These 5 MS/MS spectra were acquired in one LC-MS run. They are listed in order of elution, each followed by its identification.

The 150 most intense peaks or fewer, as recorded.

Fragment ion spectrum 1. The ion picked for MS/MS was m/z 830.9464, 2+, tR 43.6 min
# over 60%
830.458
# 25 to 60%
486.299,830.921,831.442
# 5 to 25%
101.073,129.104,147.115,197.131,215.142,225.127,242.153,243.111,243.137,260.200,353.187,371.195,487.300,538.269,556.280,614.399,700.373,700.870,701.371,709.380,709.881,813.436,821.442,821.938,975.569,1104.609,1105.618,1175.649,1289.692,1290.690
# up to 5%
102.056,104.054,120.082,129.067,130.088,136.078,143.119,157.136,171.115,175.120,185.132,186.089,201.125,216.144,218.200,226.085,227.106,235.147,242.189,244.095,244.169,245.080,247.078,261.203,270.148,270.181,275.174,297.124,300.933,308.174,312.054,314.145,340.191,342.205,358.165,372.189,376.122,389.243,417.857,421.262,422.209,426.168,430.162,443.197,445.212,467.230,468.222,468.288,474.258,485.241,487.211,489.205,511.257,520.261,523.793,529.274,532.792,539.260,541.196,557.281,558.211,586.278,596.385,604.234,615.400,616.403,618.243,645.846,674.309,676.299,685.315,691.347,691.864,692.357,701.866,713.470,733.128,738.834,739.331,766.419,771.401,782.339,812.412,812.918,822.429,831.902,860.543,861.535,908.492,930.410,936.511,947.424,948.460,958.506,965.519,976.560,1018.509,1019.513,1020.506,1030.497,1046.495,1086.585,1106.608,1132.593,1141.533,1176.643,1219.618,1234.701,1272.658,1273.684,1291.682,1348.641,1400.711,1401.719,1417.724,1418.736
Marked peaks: 147.115 y(1); 260.200 y(2); 389.243 y(3); 486.299 y(4); 614.399 y(5); 713.470 y(6); 860.543 y(7); 975.569 y(8); 1104.609 y(9); 1175.649 y(10); 1289.692 y(11); 709.380 y(12)^2; 243.137 b(2); 371.195 b(3); 485.241 b(4); 556.280 b(5); 947.424 b(8); 1046.495 b(9); 129.104 y(1)-H2O; 130.088 y(1)-NH3; 242.189 y(2)-H2O; 468.288 y(4)-H2O; 596.385 y(5)-H2O; 1272.658 y(11)-NH3; 700.373 y(12)-H2O^2; 700.870 y(12)-NH3^2; 225.127 b(2)-H2O; 353.187 b(3)-H2O; 467.230 b(4)-H2O; 538.269 b(5)-H2O; 782.339 b(7)-H2O; 102.056 a(1); 215.142 a(2); 821.442 p-H2O^2; 821.938 p-NH3^2; 186.089 internal-NA; 227.106 internal-PE; 242.153 internal-IQ; 243.111 internal-QN; 245.080 internal-ED; 340.191 internal-PEI; 430.162 internal-NAED; 443.197 internal-QNAE; 101.073 Imm-Q; 120.082 Imm-F; 216.144 a(2) isotope; 261.203 y(2) isotope; 487.300 y(4) isotope; 557.281 b(5) isotope; 615.400 y(5) isotope; 616.403 y(5) 2nd isotope; 701.371 y(12)-NH3^2 isotope; 701.866 y(12)-NH3^2 2nd isotope; 709.881 y(12)^2 isotope; 1105.618 y(9) isotope; 1176.643 y(10) isotope; 1290.690 y(11) isotope
Best hit: EIQNAEDFVKPEIK with an M+1 precursor
Confidence: almost certain, 99%
Calculated monoisotopic mass: 1658.8516 Da; Share of listed intensity explained: 48%; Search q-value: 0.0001; Observed mass: 1659.878 Da (M+1 peak)

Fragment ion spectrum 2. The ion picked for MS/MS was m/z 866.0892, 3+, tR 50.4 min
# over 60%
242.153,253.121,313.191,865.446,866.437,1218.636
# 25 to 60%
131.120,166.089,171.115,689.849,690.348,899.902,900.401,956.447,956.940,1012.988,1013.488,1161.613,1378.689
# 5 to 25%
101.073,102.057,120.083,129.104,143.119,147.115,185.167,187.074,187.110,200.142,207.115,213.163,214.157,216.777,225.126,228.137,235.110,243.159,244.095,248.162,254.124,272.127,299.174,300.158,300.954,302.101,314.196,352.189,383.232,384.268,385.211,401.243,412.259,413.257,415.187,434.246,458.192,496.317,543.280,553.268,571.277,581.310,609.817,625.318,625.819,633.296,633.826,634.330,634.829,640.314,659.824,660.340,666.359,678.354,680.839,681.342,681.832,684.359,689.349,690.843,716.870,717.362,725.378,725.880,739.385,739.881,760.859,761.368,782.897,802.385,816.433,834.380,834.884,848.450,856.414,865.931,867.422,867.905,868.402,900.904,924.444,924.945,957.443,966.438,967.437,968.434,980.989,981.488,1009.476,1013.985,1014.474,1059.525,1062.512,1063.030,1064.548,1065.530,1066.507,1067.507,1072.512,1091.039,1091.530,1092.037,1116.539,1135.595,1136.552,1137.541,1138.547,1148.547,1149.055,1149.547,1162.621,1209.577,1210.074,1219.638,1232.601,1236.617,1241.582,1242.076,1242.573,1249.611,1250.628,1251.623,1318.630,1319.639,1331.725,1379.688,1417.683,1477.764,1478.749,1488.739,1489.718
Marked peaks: 147.115 y(1); 248.162 y(2); 434.246 y(3); 660.340 y(5); 659.824 y(11)^2; 760.859 y(13)^2; 834.380 y(14)^2; 899.902 y(15)^2; 956.447 y(16)^2; 1012.988 y(17)^2; 1062.512 y(18)^2; 1091.039 y(19)^2; 1148.547 y(20)^2; 1241.582 y(22)^2; 171.115 b(2); 300.158 b(3); 415.187 b(4); 571.277 b(6); 684.359 b(7); 129.104 y(1)-H2O; 802.385 y(14)-CH4SO^2; 867.905 y(15)-CH4SO^2; 924.444 y(16)-CH4SO^2; 980.989 y(17)-CH4SO^2; 1209.577 y(22)-CH4SO^2; 553.268 b(6)-H2O; 666.359 b(7)-H2O; 1072.512 b(20)-H2O^2; 143.119 a(2); 543.280 a(6); 272.127 internal-N[Deamidated]GV; 302.101 internal-GEN[Deamidated]; 385.211 internal-N[Deamidated]GVL; 102.057 Imm-E; 761.368 y(13)^2 isotope; 834.884 y(14)^2 isotope; 868.402 y(15)-CH4SO^2 isotope; 900.401 y(15)^2 isotope; 900.904 y(15)^2 2nd isotope; 924.945 y(16)-CH4SO^2 isotope; 956.940 y(16)^2 isotope; 957.443 y(16)^2 2nd isotope; 981.488 y(17)-CH4SO^2 isotope; 1013.488 y(17)^2 isotope; 1013.985 y(17)^2 2nd isotope; 1149.055 y(20)^2 isotope; 1149.547 y(20)^2 2nd isotope; 1210.074 y(22)-CH4SO^2 isotope; 1242.076 y(22)^2 isotope; 1242.573 y(22)^2 2nd isotope
Best hit: IGEN[Deamidated]GVLLMM[Oxidation]SDSTNAERPEWTK with an M+1 precursor
Confidence: highly likely, 90%
Calculated monoisotopic mass: 2594.1993 Da; Share of listed intensity explained: 32%; Observed mass: 2595.246 Da (M+1 peak)

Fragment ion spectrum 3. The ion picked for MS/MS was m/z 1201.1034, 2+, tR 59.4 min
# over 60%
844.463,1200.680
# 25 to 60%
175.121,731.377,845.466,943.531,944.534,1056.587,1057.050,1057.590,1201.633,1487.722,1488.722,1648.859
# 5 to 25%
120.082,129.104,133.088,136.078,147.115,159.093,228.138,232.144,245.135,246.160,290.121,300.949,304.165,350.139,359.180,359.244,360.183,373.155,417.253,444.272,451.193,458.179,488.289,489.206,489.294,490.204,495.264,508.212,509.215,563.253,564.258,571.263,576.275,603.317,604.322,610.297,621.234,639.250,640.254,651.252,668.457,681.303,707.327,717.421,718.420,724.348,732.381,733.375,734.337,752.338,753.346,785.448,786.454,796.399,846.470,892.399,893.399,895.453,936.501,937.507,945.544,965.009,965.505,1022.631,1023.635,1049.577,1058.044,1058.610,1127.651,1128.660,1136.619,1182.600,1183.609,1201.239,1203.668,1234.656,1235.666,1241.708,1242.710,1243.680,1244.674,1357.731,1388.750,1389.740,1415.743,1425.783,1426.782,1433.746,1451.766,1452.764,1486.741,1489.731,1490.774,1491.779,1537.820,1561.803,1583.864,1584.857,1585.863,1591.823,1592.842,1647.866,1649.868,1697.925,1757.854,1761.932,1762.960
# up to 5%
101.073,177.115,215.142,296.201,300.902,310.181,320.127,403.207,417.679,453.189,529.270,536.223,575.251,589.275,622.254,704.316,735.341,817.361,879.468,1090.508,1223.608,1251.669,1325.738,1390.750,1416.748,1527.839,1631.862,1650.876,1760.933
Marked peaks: 175.121 y(1); 304.165 y(2); 417.253 y(3); 488.289 y(4); 603.317 y(5); 731.377 y(6); 844.463 y(7); 943.531 y(8); 1127.651 y(10); 1490.774 y(13); 1591.823 y(14); 1648.859 y(15); 1761.932 y(16); 350.139 b(3); 451.193 b(4); 508.212 b(5); 639.250 b(6); 752.338 b(7); 1697.925 y(16)-CH4SO; 490.204 b(5)-H2O; 621.234 b(6)-H2O; 892.399 b(9)-H2O; 724.348 a(7); 290.121 internal-TGM; 359.180 internal-GMLG; 403.207 internal-TGML; 453.189 internal-YTGM; 101.073 Imm-Q; 136.078 Imm-Y; 360.183 internal-GMLG isotope; 489.294 y(4) isotope; 509.215 b(5) isotope; 604.322 y(5) isotope; 640.254 b(6) isotope; 732.381 y(6) isotope; 753.346 b(7) isotope; 845.466 y(7) isotope; 846.470 y(7) 2nd isotope; 893.399 b(9)-H2O isotope; 944.534 y(8) isotope; 945.544 y(8) 2nd isotope; 1128.660 y(10) isotope; 1491.779 y(13) isotope; 1649.868 y(15) isotope; 1650.876 y(15) 2nd isotope
Best hit: ADYTGMLGTTM[Oxidation]N[Deamidated]ALVLQDALER with an M+1 precursor
Confidence: highly likely, 90%
Calculated monoisotopic mass: 2399.1349 Da; Share of listed intensity explained: 36%; Observed mass: 2400.192 Da (M+1 peak)

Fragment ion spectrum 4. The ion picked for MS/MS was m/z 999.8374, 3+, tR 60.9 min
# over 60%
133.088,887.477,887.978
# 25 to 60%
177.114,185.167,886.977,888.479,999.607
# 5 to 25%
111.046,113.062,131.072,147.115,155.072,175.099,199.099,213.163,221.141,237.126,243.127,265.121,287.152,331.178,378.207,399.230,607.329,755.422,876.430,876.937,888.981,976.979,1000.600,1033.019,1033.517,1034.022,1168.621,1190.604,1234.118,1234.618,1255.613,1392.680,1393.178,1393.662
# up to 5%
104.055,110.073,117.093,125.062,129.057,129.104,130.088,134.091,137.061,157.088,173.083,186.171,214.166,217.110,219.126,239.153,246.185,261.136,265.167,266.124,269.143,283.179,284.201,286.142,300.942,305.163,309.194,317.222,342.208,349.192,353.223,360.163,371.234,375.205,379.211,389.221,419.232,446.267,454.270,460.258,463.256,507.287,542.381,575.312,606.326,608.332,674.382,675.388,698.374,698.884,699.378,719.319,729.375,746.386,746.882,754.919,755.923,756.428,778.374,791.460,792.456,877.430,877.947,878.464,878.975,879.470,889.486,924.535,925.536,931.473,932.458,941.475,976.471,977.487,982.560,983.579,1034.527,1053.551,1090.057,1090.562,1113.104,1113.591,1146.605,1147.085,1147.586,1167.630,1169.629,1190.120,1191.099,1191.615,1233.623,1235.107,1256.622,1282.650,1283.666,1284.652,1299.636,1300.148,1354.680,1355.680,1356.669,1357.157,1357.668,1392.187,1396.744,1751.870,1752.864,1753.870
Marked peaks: 147.115 y(1); 389.221 y(4); 460.258 y(5); 607.329 y(6); 791.460 y(8); 1053.551 y(10); 1255.613 y(12); 1354.680 y(13); 1751.870 y(16); 876.430 y(16)^2; 976.471 y(18)^2; 1033.019 y(19)^2; 1147.085 y(21)^2; 1190.604 y(22)^2; 1234.118 y(23)^2; 1299.636 y(24)^2; 213.163 b(2); 284.201 b(3); 399.230 b(4); 932.458 b(9); 129.104 y(1)-H2O; 130.088 y(1)-NH3; 185.167 a(2); 371.234 a(4); 104.055 Imm-M; 110.073 Imm-H; 186.171 a(2) isotope; 214.166 b(2) isotope; 608.332 y(6) isotope; 876.937 y(16)^2 isotope; 976.979 y(18)^2 isotope; 977.487 y(18)^2 2nd isotope; 1033.517 y(19)^2 isotope; 1034.022 y(19)^2 2nd isotope; 1034.527 y(19)^2 3rd isotope; 1147.586 y(21)^2 isotope; 1191.099 y(22)^2 isotope; 1234.618 y(23)^2 isotope; 1256.622 y(12) isotope; 1300.148 y(24)^2 isotope; 1355.680 y(13) isotope; 1752.864 y(16) isotope; 1753.870 y(16) 2nd isotope
Best hit: LVADMSSN[Deamidated]ILAEPYHVSDFDAIFAGGQK with an M+1 precursor
Confidence: highly likely, 85%
Calculated monoisotopic mass: 2995.4273 Da; Share of listed intensity explained: 21%; Observed mass: 2996.490 Da (M+1 peak)

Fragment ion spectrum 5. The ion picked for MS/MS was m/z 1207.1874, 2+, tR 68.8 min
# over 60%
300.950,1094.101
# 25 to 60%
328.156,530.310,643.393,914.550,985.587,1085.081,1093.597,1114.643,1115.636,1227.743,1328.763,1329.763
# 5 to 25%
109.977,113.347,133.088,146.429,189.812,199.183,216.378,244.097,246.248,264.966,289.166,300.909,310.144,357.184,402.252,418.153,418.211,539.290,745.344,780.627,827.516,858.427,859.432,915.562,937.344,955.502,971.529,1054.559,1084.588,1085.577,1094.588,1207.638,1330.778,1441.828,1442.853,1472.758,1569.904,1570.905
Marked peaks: 289.166 y(2); 402.252 y(3); 530.310 y(5); 643.393 y(6); 827.516 y(8); 914.550 y(9); 985.587 y(10); 1114.643 y(11); 1328.763 y(13); 1441.828 y(14); 1569.904 y(15); 1093.597 y(21)^2; 1084.588 b(10); 199.183 a(2); 310.144 internal-PTE-H2O; 328.156 internal-PTE; 1094.101 y(21)^2 isotope; 1329.763 y(13) isotope; 1570.905 y(15) isotope
Best hit: LIPTESTTQLTIEASALLGAINR with an M+1 precursor
Confidence: almost certain, 99%
Calculated monoisotopic mass: 2411.3272 Da; Share of listed intensity explained: 49%; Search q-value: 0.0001; Observed mass: 2412.360 Da (M+1 peak)

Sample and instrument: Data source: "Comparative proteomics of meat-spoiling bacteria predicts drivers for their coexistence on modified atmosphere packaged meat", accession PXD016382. Conditions of this sample: material: bacterial cells; medium: meat simulation medium; time: exponential growth phase. The digest was prepared with trypsin. Instrument = Q Exactive HF-X; fragmentation = HCD.